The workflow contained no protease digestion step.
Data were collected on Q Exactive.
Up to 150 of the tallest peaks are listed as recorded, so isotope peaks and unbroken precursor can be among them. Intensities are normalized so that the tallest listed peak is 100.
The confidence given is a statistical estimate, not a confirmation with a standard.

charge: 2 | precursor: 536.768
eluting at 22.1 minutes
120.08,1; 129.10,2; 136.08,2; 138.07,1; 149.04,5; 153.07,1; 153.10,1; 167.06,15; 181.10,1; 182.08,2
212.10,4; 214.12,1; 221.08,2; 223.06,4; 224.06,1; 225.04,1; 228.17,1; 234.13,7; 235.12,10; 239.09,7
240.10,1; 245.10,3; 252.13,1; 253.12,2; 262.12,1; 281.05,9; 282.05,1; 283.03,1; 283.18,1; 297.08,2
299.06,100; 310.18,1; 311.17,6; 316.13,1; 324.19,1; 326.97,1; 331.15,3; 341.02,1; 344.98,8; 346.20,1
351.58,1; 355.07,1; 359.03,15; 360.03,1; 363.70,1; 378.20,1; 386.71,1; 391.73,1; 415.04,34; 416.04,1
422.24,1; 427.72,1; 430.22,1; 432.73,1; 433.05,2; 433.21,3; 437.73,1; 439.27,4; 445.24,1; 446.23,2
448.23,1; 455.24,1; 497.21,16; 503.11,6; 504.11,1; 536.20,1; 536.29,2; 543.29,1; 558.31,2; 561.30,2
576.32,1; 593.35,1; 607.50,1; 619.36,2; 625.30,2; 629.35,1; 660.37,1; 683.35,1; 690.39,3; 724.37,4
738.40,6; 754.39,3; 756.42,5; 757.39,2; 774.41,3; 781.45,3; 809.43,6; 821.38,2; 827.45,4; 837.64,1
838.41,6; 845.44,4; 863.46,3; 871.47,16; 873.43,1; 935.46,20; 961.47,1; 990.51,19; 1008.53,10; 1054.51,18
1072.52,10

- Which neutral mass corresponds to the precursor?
  1071.521 Da, which is the difference m/z − 1.00728 multiplied by 2.

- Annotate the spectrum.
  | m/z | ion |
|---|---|
| 182.08 | y1 +Y |
| 253.12 | y2 +A |
| 497.21 | y4 +PM[+15.9949] |
| 625.30 | y5 +K |
| 724.37 | y6 +V |
| 838.41 | y7 +N |
| 935.46 | y8 +P |
| 235.12 | b2 +HP |
| 448.23 | b4 +NV |
| 576.32 | b5 +K |
| 446.23 | b8++ +PM[+15.9949]A |
| 433.21 | y4-CH4SO |
| 561.30 | y5-CH4SO |
| 660.37 | y6-CH4SO |
| 774.41 | y7-CH4SO |
| 821.38 | y7-NH3 |
| 331.15 | b3-H2O |
| 430.22 | b4-H2O |
| 558.31 | b5-H2O |
| 756.42 | b7-CH4SO |
| 827.45 | b8-CH4SO |
| 873.43 | b8-H2O |
| 1072.52 | precursor |
| 136.08 | imm(Y) |

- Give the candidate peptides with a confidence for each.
  HPNVKPM[+15.9949]AY [almost certain]

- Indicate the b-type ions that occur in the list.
  b2, b4, b5 and b8.